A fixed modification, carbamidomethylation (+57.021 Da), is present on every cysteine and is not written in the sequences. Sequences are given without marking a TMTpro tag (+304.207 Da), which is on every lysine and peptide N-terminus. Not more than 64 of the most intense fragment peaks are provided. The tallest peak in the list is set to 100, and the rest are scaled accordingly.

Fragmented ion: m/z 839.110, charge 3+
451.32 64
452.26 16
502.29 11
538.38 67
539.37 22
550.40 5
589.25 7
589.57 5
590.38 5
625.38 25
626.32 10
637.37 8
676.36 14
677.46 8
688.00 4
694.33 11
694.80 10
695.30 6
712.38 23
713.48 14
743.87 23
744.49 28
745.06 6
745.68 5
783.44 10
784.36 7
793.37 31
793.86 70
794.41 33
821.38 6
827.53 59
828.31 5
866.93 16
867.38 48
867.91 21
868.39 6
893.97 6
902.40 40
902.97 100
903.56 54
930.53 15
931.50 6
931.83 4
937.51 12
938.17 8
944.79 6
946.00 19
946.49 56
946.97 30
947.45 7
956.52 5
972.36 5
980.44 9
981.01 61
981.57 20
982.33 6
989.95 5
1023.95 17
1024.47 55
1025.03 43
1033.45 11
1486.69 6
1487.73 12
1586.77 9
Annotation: 793.86 b11++; 538.38 y2; 451.32 y1; 1024.47 y16++; 867.38 b12++; 902.40 b13++; 744.49 b3; 625.38 y3; 712.38 y4; 743.87 b10++; 539.37 y2 isotope; 946.00 b14++; 452.26 y1 isotope; 930.53 y6; 713.48 y4 isotope; 1033.45 b16++; 783.44 y5; 694.80 b9++; 626.32 y3 isotope; 980.44 b15-H2O++; 931.50 y6 isotope; 1486.69 b10; 989.95 b15++
Rank 1: YYLQDGDLDVVFASSSK 0.99
Mods: only the fixed ones; Chemical formula: C102[13C]14H177N21[15N]4O36; Calculated mass: 2514.3139 Da; Explained intensity: 45%; Backbone bonds with an ion: 10 of 16; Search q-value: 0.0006; Residues whose order the peaks leave open: Y2-L3, Q4-D9

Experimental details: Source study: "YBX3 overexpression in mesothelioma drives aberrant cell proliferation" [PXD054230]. Species of origin: Homo sapiens. OOPS (AGPC phase partition) interfaces and inputs solubilised in RapiGest, reduced, alkylated, trypsin digested, TMTpro labelled, high-pH reverse-phase fractionated; nano-LC C18 on Orbitrap Eclipse, DDA with TMT MS2/MS3. Recorded for this sample: material: cultured cells; mixed conditions: mesothelioma patient-derived cell lines 7T, 8T, 13T and healthy primary control cells. Digestion: trypsin. Fragmentation | CID. Fragment tolerance: 0.5 m/z.